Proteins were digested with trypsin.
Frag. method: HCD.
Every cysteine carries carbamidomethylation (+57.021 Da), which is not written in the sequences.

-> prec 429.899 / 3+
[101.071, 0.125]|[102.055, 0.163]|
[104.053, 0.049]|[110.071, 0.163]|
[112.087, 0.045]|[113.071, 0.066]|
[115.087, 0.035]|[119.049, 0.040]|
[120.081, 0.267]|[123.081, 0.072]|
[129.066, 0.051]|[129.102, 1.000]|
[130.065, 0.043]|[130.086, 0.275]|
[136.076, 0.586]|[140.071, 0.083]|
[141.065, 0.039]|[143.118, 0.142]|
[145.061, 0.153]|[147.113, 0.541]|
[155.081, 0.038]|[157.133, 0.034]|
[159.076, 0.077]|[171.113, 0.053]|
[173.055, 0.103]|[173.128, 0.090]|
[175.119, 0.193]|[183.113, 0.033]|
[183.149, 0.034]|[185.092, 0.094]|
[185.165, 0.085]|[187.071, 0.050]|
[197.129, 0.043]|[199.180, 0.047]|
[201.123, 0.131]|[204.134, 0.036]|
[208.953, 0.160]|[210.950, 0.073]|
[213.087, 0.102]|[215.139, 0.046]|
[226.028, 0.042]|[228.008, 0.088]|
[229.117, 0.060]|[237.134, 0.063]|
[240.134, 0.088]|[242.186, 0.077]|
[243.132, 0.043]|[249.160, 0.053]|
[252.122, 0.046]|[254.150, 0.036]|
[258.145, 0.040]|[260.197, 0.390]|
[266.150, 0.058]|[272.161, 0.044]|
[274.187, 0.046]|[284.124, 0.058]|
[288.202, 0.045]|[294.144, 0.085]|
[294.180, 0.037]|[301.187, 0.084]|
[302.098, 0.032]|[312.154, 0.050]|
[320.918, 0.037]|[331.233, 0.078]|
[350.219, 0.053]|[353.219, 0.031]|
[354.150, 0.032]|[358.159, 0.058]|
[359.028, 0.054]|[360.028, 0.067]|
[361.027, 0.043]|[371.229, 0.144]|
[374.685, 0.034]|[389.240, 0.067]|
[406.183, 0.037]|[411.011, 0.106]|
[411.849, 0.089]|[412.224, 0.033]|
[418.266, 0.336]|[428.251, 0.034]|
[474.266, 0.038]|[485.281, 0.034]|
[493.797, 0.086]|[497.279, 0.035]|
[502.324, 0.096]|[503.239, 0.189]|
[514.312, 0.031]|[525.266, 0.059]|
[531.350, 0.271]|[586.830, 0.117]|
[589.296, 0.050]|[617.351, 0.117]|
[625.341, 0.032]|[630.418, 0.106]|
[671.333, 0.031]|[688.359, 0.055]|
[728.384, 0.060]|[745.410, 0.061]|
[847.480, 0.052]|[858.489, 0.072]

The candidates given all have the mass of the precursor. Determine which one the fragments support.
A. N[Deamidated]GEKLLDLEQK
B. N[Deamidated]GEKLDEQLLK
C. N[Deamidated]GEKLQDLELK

Best fit: C
Matched b and y ions per candidate: 7 for A, 8 for B and 12 for C.

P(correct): 0.99
Assigned peaks:
mz,ion
147.11,y1
260.20,y2
389.24,y3
502.32,y4
617.35,y5
745.41,y6
858.49,y7
493.80,y8²⁺
586.83,y10²⁺
173.06,b2
302.10,b3
671.33,b6
129.10,y1-H2O
130.09,y1-NH3
242.19,y2-H2O
371.23,y3-H2O
728.38,y6-NH3
485.28,y8-NH3²⁺
525.27,b5-H2O
145.06,a2
358.16,int. DLE
428.25,int. GEKL
101.07,Imm-Q
102.06,Imm-E